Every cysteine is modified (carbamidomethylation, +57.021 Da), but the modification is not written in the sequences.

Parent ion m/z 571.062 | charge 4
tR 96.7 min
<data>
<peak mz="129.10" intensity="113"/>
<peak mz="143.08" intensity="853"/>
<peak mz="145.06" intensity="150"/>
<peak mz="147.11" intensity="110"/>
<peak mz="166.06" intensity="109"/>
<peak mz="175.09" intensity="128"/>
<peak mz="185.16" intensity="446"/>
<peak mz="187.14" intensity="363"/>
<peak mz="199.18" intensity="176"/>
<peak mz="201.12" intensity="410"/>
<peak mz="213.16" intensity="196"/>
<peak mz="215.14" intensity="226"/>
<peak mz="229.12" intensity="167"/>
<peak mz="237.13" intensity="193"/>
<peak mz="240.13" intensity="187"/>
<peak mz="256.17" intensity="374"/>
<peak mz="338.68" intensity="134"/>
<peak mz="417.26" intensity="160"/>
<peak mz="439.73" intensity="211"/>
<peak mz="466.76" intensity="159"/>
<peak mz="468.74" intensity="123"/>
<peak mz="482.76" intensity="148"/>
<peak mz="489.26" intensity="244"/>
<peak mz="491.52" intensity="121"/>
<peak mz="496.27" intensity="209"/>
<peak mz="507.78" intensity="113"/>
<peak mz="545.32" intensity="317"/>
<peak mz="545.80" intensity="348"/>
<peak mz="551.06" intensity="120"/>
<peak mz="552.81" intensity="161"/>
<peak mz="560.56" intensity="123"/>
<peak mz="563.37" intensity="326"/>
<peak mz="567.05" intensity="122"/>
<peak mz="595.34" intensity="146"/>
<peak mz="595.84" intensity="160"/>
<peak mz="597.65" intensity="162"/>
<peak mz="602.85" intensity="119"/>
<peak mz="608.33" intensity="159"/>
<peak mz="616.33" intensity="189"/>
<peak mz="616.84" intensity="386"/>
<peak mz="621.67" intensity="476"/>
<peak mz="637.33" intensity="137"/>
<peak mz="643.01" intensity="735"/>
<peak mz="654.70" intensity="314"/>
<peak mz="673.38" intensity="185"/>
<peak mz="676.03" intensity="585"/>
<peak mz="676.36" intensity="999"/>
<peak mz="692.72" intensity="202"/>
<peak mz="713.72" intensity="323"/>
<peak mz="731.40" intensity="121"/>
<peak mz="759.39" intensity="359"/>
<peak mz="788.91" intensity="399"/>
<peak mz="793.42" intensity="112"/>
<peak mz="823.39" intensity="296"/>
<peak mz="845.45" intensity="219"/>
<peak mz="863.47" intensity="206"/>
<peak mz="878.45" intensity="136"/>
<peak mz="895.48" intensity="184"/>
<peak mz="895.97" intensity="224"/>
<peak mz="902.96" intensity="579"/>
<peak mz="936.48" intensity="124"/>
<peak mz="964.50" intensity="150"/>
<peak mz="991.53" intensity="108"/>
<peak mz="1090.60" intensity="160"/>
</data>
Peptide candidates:
  (carb)-VLVHNVRELEILM(ox)MQNRK, 80%
  other, 20%
Identified fragments: 147.11: y1, 417.26: y3, 545.32: y4, 676.36: y5, 338.68: y5(2+), 823.39: y6, 936.48: y7, 468.74: y7(2+), 895.48: y14(2+), 643.01: y15(3+), 676.03: y16(3+), 713.72: y17(3+), 143.08: b1, 256.17: b2, 616.84: b10(2+), 673.38: b11(2+), 129.10: y1-18, 759.39: y6-64, 863.47: y14-64(2+), 608.33: b10-17(2+), 185.16: int. LV-28, 213.16: int. LV, 237.13: int. VH, 895.97: y14(2+) 13C

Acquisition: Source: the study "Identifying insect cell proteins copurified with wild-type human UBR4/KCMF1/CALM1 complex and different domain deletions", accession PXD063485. The sample was sourced from Trichoplusia ni. The sample: strain: High Five cells; material: purified recombinant human UBR4/KCMF1/CALM1 complex with copurified insect proteins; extract: HisTrap affinity and size-exclusion purification. Proteins were cut into peptides with trypsin. Fragmentation: HCD; instrument: Orbitrap Exploris 480.